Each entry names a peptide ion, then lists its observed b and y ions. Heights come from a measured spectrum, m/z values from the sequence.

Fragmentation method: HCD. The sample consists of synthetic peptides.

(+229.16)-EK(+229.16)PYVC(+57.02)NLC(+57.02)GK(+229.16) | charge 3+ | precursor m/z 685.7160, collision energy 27
- m/z 297.17 intensiteit 9 = y3²⁺
- m/z 353.71 intensiteit 4 = y4²⁺
- m/z 358.74 intensiteit 30 = b2²⁺
- m/z 359.21 intensiteit 8 = b1
- m/z 376.28 intensiteit 8 = y1
- m/z 407.27 intensiteit 5 = b3²⁺
- m/z 410.73 intensiteit 3 = y5²⁺
- m/z 433.30 intensiteit 51 = y2
- m/z 488.80 intensiteit 28 = b4²⁺
- m/z 490.75 intensiteit 6 = y6²⁺
- m/z 538.33 intensiteit 51 = b5²⁺
- m/z 593.33 intensiteit 100 = y3
- m/z 618.35 intensiteit 43 = b6²⁺
- m/z 670.34 intensiteit 9 = y9²⁺
- m/z 675.37 intensiteit 91 = b7²⁺
- m/z 706.41 intensiteit 31 = y4
- m/z 716.47 intensiteit 12 = b2
- m/z 731.91 intensiteit 75 = b8²⁺
- m/z 811.93 intensiteit 17 = b9²⁺
- m/z 820.45 intensiteit 22 = y5
- m/z 848.97 intensiteit 14 = y10²⁺
- m/z 976.59 intensiteit 6 = b4
- m/z 980.49 intensiteit 19 = y6
- m/z 1075.66 intensiteit 5 = b5
- m/z 1079.55 intensiteit 4 = y7
- m/z 1339.67 intensiteit 3 = y9

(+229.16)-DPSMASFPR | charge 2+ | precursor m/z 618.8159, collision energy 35
- m/z 175.12 intensiteit 17 = y1
- m/z 272.17 intensiteit 14 = y2
- m/z 345.20 intensiteit 82 = b1
- m/z 419.24 intensiteit 4 = y3
- m/z 442.25 intensiteit 2 = b2
- m/z 446.72 intensiteit 1 = y8²⁺
- m/z 506.27 intensiteit 3 = y4
- m/z 529.28 intensiteit 7 = b3
- m/z 577.31 intensiteit 4 = y5
- m/z 660.32 intensiteit 11 = b4
- m/z 708.35 intensiteit 3 = y6
- m/z 731.36 intensiteit 11 = b5
- m/z 795.38 intensiteit 3 = y7
- m/z 818.39 intensiteit 21 = b6
- m/z 892.43 intensiteit 100 = y8
- m/z 965.46 intensiteit 12 = b7

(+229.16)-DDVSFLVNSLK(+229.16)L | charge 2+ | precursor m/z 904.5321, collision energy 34
- m/z 345.20 intensiteit 27 = b1
- m/z 460.22 intensiteit 100 = b2
- m/z 489.36 intensiteit 41 = y2
- m/z 559.29 intensiteit 28 = b3
- m/z 602.44 intensiteit 12 = y3
- m/z 646.32 intensiteit 23 = b4
- m/z 689.48 intensiteit 16 = y4
- m/z 793.39 intensiteit 28 = b5
- m/z 803.52 intensiteit 27 = y5
- m/z 838.98 intensiteit 32 = b11²⁺
- m/z 902.59 intensiteit 19 = y6
- m/z 906.48 intensiteit 32 = b6
- m/z 1005.55 intensiteit 19 = b7
- m/z 1015.67 intensiteit 10 = y7
- m/z 1119.59 intensiteit 8 = b8
- m/z 1162.74 intensiteit 7 = y8
- m/z 1206.62 intensiteit 6 = b9
- m/z 1249.77 intensiteit 11 = y9
- m/z 1319.70 intensiteit 3 = b10
- m/z 1348.84 intensiteit 8 = y10
- m/z 1463.87 intensiteit 3 = y11

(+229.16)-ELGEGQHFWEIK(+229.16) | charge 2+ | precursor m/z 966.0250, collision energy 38
- m/z 359.21 intensiteit 77 = b1
- m/z 376.28 intensiteit 100 = y1
- m/z 472.30 intensiteit 32 = b2
- m/z 489.36 intensiteit 65 = y2
- m/z 490.75 intensiteit 23 = b7²⁺
- m/z 529.32 intensiteit 23 = b3
- m/z 618.40 intensiteit 42 = y3
- m/z 658.36 intensiteit 41 = b4
- m/z 715.38 intensiteit 27 = b5
- m/z 804.48 intensiteit 66 = y4
- m/z 843.44 intensiteit 84 = b6
- m/z 951.55 intensiteit 39 = y5
- m/z 980.50 intensiteit 52 = b7
- m/z 1088.61 intensiteit 21 = y6
- m/z 1127.57 intensiteit 23 = b8
- m/z 1273.69 intensiteit 7 = y8
- m/z 1313.65 intensiteit 15 = b9
- m/z 1442.69 intensiteit 10 = b10

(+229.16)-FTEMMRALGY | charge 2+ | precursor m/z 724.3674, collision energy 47
- m/z 182.08 intensiteit 16 = y1
- m/z 239.10 intensiteit 8 = y2
- m/z 377.24 intensiteit 23 = b1
- m/z 478.29 intensiteit 23 = b2
- m/z 513.26 intensiteit 9 = b6²⁺
- m/z 579.32 intensiteit 27 = y5
- m/z 607.33 intensiteit 100 = b3
- m/z 710.37 intensiteit 22 = y6
- m/z 738.37 intensiteit 73 = b4
- m/z 841.41 intensiteit 19 = y7
- m/z 869.41 intensiteit 22 = b5
- m/z 970.45 intensiteit 6 = y8
- m/z 1071.50 intensiteit 7 = y9

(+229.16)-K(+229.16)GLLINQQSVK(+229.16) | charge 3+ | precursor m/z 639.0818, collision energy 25
- m/z 294.22 intensiteit 3 = b1²⁺
- m/z 345.72 intensiteit 3 = y4²⁺
- m/z 376.28 intensiteit 41 = y1
- m/z 379.27 intensiteit 17 = b3²⁺
- m/z 409.75 intensiteit 8 = y5²⁺
- m/z 435.81 intensiteit 38 = b4²⁺
- m/z 466.77 intensiteit 14 = y6²⁺
- m/z 475.34 intensiteit 23 = y2
- m/z 492.35 intensiteit 69 = b5²⁺
- m/z 523.31 intensiteit 2 = y7²⁺
- m/z 549.38 intensiteit 49 = b6²⁺
- m/z 562.38 intensiteit 73 = y3
- m/z 587.43 intensiteit 2 = b1
- m/z 613.41 intensiteit 87 = b7²⁺
- m/z 677.43 intensiteit 100 = b8²⁺
- m/z 690.43 intensiteit 48 = y4
- m/z 720.95 intensiteit 40 = b9²⁺
- m/z 770.48 intensiteit 30 = b10²⁺
- m/z 818.49 intensiteit 20 = y5
- m/z 870.62 intensiteit 10 = b4
- m/z 932.54 intensiteit 34 = y6
- m/z 983.70 intensiteit 19 = b5
- m/z 1045.62 intensiteit 10 = y7
- m/z 1097.74 intensiteit 12 = b6
- m/z 1158.70 intensiteit 3 = y8
- m/z 1225.80 intensiteit 4 = b7